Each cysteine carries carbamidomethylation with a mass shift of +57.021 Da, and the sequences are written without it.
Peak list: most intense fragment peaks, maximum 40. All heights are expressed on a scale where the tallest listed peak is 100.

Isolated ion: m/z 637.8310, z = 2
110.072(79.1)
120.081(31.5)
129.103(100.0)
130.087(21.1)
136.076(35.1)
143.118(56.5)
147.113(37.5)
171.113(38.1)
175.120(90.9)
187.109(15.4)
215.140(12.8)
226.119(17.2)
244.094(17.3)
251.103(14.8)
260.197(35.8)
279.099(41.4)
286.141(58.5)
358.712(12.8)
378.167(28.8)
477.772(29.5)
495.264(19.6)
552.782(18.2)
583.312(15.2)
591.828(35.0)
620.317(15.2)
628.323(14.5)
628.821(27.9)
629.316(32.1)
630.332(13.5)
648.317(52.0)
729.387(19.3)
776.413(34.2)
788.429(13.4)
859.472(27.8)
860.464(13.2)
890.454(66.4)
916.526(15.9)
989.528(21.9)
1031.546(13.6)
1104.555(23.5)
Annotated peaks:
y1: 175.120
y5: 648.317
y6: 776.413
y7: 890.454
y8: 989.528
y8^2+: 495.264
y9: 1104.555
y9^2+: 552.782
b2: 171.113
b3: 286.141
a2: 143.118
parent-H2O^2+: 628.821
parent-NH3^2+: 629.316
First choice: GLDVNKCEIAR
Confidence: very strong
Mods: only the fixed ones
Formula: C52H91N17O18S
Mass error: +2.0 ppm
Share of listed intensity explained: 43%
Bonds covered: 6 of 10
Organism: Homo sapiens
Neutral mass: 1273.647 Da
Order not shown by the fragments: G1-L2, C7-A10

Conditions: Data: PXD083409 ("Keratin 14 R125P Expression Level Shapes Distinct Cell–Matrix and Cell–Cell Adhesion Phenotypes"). The biological source of the sample is Homo sapiens. The study asks how the expression level of the dominant keratin 14 R125P mutation, which causes epidermolysis bullosa simplex, reshapes the adhesome and matrisome. Integrin adhesion complexes were isolated from isogenic human keratinocyte lines expressing defined ratios of wild-type and mutant K14 and quantified by label-free spectral-count proteomics. Protein cleavage by trypsin. The data come from Q Exactive HF.